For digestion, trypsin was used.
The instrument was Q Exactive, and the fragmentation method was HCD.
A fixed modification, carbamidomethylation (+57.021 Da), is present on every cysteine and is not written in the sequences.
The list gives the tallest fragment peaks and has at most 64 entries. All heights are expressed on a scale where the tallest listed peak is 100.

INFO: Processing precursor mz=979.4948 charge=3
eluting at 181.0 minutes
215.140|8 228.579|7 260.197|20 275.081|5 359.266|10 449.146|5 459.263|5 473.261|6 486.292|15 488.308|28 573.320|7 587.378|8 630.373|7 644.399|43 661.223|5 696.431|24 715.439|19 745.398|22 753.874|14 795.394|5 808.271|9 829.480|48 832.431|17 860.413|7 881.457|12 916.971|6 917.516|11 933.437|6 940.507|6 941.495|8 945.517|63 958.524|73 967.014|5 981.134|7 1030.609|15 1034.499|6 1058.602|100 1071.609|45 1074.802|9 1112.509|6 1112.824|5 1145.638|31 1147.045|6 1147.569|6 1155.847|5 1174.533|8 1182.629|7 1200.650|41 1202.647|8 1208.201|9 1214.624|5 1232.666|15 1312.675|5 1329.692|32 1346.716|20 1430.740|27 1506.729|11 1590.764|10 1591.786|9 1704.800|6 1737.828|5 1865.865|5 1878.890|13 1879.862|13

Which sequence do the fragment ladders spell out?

The precursor is at m/z 979.4948, its charge is 3+, and its neutral mass is 2935.463 Da.

y ions, from the C-terminus, starting at water plus a proton (19.018):
y2 260.197: +241.179 = a mass that would fit K + L/I
y3 359.266: +99.069 = V
y4 488.308: +129.042 = E
y5 587.378: +99.070 = V
y6 644.399: +57.021 = G
y7 715.439: +71.040 = A
y8 829.480: +114.041 = N
y9 958.524: +129.044 = E
y10 1071.609: +113.085 = L/I
y11 1200.650: +129.041 = E
y12 1329.692: +129.042 = E
y13 1430.740: +101.048 = T
y14 1590.764: +160.024 = C(+57.02)
y15 1704.800: +114.036 = N
What is left from the last y ion to MH+: 1231.67 = an unassigned stretch

Here is the b series, read from the N-terminus and starting from a proton (1.007):
b ion 630.373: +629.366 = an unassigned stretch
b ion 745.398: +115.025 = D
b ion 832.431: +87.033 = S
b ion 945.517: +113.086 = L/I
b ion 1058.602: +113.085 = L/I
b ion 1145.638: +87.036 = S
b ion 1232.666: +87.028 = S
b ion 1346.716: +114.050 = N
b ion 1506.729: +160.013 = C(+57.02)
b ion 1865.865: +359.136 = an unassigned stretch

Result: {629.366}DSLLSSNCTEELENAGVEV{241.179}, incomplete where a mass is shown. L is written for L/I.

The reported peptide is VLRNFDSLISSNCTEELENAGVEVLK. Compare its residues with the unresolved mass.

629.366 = VLRNF (calculated 629.365)
241.179 = LK (calculated 241.179)
Peptide mass: 2935.460 Da (calculated).

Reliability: high
Peak assignments: 1058.602 = b9, 958.524 = y9, 945.517 = b8, 829.480 = y8, 1071.609 = y10, 644.399 = y6, 1200.650 = y11, 1329.692 = y12, 1145.638 = b10, 488.308 = y4, 1430.740 = y13, 745.398 = b6, 1346.716 = b12, 260.197 = y2, 715.439 = y7, 832.431 = b7, 1030.609 = a9, 1232.666 = b11, 753.874 = b13^2, 1878.890 = y17, 917.516 = a8, 1506.729 = b13, 359.266 = y3, 1590.764 = y14, 587.378 = y5, 941.495 = y9-NH3, 630.373 = b5, 1182.629 = y11-H2O, 573.320 = b10^2, 860.413 = b15-NH3^2, 940.507 = y9-H2O, 933.437 = b16^2, 473.261 = b8^2, 1147.045 = b20^2, 1704.800 = y15, 795.394 = b14-H2O^2, 1312.675 = y12-NH3, 1865.865 = b16, 275.081 = int NC, 449.146 = int SSNC